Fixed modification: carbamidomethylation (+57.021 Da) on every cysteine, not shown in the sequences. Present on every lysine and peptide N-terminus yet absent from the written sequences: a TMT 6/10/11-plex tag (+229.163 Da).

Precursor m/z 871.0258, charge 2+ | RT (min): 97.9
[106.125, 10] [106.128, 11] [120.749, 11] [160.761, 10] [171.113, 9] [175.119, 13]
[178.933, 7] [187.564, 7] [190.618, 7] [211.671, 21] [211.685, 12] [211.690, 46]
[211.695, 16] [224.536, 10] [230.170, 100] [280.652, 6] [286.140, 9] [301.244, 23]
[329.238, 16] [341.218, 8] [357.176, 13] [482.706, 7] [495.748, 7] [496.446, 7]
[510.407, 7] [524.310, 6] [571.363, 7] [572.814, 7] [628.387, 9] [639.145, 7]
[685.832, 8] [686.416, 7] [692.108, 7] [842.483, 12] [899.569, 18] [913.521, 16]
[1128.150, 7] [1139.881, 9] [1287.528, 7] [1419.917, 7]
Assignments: 175.12 (y1 +R); 899.57 (y9); 329.24 (b1 +V); 571.36 (b3 +IE); 628.39 (b4 +G); 842.48 (b6 +VD); 913.52 (b7 +A); 301.24 (a1); 286.14 (internal EGV); 341.22 (internal AVAV); 357.18 (internal DAVA); 230.17 (whole tag)
Match: VIEGVDAVAVILGTR 90%
Mods: only the fixed ones
Calculated mass: 1740.0348 Da
Precursor error: +1.3 ppm
Backbone bonds with an ion: 6 of 14
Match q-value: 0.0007

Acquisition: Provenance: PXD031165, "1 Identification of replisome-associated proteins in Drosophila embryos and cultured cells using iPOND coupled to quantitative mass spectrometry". Species sampled: Drosophila melanogaster. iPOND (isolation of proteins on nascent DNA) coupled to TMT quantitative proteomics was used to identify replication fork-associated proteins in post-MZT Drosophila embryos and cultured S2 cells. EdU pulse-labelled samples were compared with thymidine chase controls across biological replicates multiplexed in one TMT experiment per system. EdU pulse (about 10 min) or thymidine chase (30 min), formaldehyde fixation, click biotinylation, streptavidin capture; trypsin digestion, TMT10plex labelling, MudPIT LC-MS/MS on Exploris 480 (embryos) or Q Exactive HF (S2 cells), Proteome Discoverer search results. Conditions of this sample: material: whole embryos; time: 3-5 h after egg laying (post-MZT); extract: iPOND streptavidin pull-down of EdU-labelled nascent chromatin; multiplexed conditions: EdU pulse and thymidine chase replicates. Protease for the digest: trypsin. Which fragmentation method? HCD.